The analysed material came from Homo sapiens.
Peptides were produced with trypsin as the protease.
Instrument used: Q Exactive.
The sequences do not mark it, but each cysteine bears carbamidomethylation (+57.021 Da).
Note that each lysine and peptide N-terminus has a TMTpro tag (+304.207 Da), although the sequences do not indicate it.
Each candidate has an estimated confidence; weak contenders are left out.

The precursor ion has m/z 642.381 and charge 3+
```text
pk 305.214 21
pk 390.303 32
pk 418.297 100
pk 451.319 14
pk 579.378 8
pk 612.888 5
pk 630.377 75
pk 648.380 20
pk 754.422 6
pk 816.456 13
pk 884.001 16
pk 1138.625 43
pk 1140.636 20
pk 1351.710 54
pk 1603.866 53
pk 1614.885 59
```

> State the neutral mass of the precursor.
The neutral mass is 1924.121 Da, from (m/z − 1.00728) × 3.

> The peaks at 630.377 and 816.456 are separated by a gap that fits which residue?
Gap of 186.079 observed, consistent with residue mass 186.079 for tryptophan (W).

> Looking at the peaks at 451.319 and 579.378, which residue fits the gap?
The observed gap, 128.059, agrees with the residue mass of glutamine (Q), 128.059.

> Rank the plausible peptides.
IPDWFLNRQK (prob. 0.99)

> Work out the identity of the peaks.
305.214: intact tag
390.303: a1
418.297: b1
451.319: y1
579.378: y2
630.377: b3
648.380: y7 2+
754.422: y9 2+
816.456: b4

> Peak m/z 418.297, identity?
The signal at m/z 418.297 is annotated b1: the first residue (I), charge 1+.

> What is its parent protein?
Small ribosomal subunit protein uS13 (RPS18, P62269), residues 79 to 88.

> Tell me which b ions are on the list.
b1, b3 and b4.